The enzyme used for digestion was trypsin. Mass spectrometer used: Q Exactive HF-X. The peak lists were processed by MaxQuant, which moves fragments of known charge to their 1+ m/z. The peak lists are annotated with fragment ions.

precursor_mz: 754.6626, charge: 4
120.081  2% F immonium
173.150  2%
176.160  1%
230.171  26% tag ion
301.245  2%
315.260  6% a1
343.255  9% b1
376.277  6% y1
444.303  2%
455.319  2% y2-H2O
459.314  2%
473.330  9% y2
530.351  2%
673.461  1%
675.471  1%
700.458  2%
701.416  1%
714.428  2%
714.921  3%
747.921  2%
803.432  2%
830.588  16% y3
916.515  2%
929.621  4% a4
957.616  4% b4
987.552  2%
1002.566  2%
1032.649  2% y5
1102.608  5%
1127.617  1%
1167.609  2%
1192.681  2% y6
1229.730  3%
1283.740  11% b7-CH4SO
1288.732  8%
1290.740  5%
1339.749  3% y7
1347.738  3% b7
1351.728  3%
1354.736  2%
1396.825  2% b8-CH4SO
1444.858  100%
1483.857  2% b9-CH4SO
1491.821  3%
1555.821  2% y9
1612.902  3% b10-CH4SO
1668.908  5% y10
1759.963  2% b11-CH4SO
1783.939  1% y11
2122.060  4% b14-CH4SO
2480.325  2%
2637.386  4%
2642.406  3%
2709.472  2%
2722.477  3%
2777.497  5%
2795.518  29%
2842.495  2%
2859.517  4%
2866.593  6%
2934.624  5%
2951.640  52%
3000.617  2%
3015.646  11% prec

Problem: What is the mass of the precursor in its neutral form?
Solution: A neutral mass of 3014.621 Da follows from (m/z − 1.00728) × 4.

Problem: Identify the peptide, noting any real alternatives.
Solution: [TMT6plex]-LQK[TMT6plex]EM[Oxidation]QDLSEFC[Carbamidomethyl]SDK[TMT6plex]PK[TMT6plex]
Est. probability: 0.99

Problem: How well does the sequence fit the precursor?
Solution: Error in ppm: -0.5 (calculated m/z 754.6630).

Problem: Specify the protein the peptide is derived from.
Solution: PAT complex subunit CCDC47 (CCDC47, Q96A33), residues 272 to 288.

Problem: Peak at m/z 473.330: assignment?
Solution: The ion observed at m/z 473.330 is y2. It represents the last 2 residues (PK), charge 1+.

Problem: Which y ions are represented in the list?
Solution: y1, y2, y3, y5, y6, y7, y9, y10 and y11.